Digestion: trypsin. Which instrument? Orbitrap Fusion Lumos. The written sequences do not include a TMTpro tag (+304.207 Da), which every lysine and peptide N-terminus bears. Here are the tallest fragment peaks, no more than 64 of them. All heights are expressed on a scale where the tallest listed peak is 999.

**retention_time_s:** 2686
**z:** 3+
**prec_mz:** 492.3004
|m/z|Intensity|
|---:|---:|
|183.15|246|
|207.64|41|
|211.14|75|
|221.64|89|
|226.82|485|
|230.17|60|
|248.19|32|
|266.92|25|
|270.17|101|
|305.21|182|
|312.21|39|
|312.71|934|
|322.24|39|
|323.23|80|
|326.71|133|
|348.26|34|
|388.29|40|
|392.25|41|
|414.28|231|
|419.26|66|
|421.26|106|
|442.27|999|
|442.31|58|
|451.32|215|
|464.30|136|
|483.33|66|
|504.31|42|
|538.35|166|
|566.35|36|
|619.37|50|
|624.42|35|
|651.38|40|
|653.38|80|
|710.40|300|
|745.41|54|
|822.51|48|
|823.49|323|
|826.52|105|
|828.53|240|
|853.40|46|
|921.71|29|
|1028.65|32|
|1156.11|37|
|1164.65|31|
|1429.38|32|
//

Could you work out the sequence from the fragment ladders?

Precursor m/z 492.3004 at 3+ works out to 1473.879 Da neutral mass.

y-ion series, C-terminus onward, starting at 19.018 (water plus a proton):
y1 451.32: +432.30 = K(+304.21)
y2 538.35: +87.03 = S
y3 653.38: +115.03 = D
y4 710.40: +57.02 = G
y5 823.49: +113.09 = L/I
What remains between the final y ion and the whole peptide (MH+)? 651.40 = an unresolved gap

b series | from N-terminus | start H+ (1.007):
b1 442.27: +441.26 = H with the terminal +304.21
b(n) 822.51: +380.24 = an unresolved gap
The gap from the last b ion to the whole peptide (MH+, less water) is 634.37, which corresponds to an unresolved gap

Across the two ladders, b 442.27 to the complement of y 823.49: 210.13 = maybe L/I + P; order not shown

Combined: H{210.13}LGDSK. These steps give only the mass of each gap. I and L are not distinguished.

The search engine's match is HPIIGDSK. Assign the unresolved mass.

PI weighs 210.137, for the gap of 210.13.
Calculated mass 1473.880 Da; observed 1473.879 Da.

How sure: high, 99%
Explained peaks:
* 183.15 = internal-PI-CO
* 211.14 = internal-PI
* 221.64 = b1^2
* 270.17 = b2^2
* 305.21 = intact tag
* 326.71 = b3^2
* 414.28 = a1
* 442.27 = b1
* 451.32 = y1
* 538.35 = y2
* 624.42 = a3
* 653.38 = y3
* 710.40 = y4
* 822.51 = b5
* 823.49 = y5